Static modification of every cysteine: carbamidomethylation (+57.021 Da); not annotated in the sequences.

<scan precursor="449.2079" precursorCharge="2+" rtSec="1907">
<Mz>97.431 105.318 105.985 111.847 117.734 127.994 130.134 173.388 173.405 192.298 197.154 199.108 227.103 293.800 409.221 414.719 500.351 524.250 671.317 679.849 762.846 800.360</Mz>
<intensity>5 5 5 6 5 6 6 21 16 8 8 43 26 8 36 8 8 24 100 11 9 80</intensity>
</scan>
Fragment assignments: 409.22 -> y3 | 524.25 -> y4 | 671.32 -> y5 | 800.36 -> y6 | 227.10 -> b2 | 199.11 -> a2
Sequence: PEFDFSR (prob. 0.99)
Chemical formula: C41H56N10O13
Precursor error: -1.8 ppm
Bond coverage: 4 of 6
Protein match: Cytochrome c oxidase subunit 2 (ctaC1, A0A0D8FYN9)
Taxon: Ferrimicrobium acidiphilum
Stretches of unproven order: F5-R7

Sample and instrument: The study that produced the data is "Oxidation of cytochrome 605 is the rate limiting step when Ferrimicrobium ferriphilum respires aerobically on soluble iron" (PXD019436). Source species: Ferrimicrobium acidiphilum DSM 19497. Enzyme used for proteolysis: trypsin. Mass spectrometer Orbitrap Fusion, fragmentation HCD.